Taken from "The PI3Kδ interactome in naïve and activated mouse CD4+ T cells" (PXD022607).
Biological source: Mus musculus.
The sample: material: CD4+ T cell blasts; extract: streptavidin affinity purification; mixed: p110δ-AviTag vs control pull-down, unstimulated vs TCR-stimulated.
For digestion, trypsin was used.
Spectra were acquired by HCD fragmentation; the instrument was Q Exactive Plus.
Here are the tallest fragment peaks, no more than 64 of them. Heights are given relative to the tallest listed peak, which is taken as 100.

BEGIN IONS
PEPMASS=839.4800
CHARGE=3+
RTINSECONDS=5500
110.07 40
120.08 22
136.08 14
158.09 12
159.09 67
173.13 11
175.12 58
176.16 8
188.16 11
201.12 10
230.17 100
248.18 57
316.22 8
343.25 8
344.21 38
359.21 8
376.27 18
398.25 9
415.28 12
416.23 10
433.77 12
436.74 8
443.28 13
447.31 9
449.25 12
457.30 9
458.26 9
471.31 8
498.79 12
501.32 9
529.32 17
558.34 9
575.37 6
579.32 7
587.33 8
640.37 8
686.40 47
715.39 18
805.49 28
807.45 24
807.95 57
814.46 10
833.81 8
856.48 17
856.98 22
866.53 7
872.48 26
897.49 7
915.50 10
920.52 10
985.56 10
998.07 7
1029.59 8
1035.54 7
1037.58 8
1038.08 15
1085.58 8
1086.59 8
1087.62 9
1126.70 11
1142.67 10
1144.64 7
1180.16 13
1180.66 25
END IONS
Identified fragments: 120.08 -> immonium F; 158.09 -> y1-17; 175.12 -> y1; 230.17 -> intact tag; 316.22 -> a1; 344.21 -> b1; 415.28 -> a2; 443.28 -> b2; 579.32 -> y5; 587.33 -> b4; 715.39 -> b6; 805.49 -> y7; 814.46 -> b7; 833.81 -> p-17^3; 856.48 -> b15^2; 856.98 -> b15^2+i; 897.49 -> b8-18; 915.50 -> b8; 920.52 -> y8; 998.07 -> b18^2; 1035.54 -> y9; 1037.58 -> y20^2; 1038.08 -> y20^2+i
Likeliest peptide: [TMT6plex]-NVGSAGVTVVIVRDDLLGFSLR
ID confidence: secure
Next best: nothing close
Mass error: -5.7 ppm | Matched intensity: 40% | Cleavages seen: 12 of 21 | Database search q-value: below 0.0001 | Order not shown by the fragments: G3-S4, A5-G6, V9-R13, F19-L21